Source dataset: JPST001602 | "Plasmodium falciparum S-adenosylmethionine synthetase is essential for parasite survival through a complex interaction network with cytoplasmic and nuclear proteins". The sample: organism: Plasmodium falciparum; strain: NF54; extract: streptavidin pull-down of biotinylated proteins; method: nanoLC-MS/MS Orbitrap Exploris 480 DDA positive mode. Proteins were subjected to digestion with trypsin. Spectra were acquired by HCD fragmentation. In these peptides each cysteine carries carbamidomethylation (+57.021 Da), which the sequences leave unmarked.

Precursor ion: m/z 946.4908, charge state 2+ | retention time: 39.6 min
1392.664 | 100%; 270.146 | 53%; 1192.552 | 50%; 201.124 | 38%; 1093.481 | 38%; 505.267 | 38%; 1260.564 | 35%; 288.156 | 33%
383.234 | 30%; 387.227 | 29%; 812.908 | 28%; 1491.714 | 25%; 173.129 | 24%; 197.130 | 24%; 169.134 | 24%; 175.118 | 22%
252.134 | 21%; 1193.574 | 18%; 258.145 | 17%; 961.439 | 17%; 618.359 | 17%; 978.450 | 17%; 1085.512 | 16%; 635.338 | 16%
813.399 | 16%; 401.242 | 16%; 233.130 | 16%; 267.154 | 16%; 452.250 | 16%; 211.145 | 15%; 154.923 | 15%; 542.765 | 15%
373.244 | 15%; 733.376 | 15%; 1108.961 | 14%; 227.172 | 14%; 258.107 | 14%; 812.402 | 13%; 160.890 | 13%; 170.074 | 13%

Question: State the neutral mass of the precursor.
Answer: That works out to 1890.967 Da: (m/z − 1.00728) × 2.

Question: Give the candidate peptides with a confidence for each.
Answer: ISSLVSLVDNMDITQEK
Confidence: 0.99

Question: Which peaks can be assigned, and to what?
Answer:
173.129	a2
201.124	b2
258.107	internal QE
258.145	y2-H2O
270.146	b3-H2O
288.156	b3
373.244	a4
383.234	b4-H2O
387.227	internal SSLV
401.242	b4
505.267	y4
733.376	y6
961.439	y8-NH3
978.450	y8
1093.481	y9
1192.552	y10
1392.664	y12
1491.714	y13

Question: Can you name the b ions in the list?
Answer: b2, b3 and b4.

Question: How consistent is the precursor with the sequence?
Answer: The theoretical value, m/z 946.4877, yields a relative error of +3.3 ppm.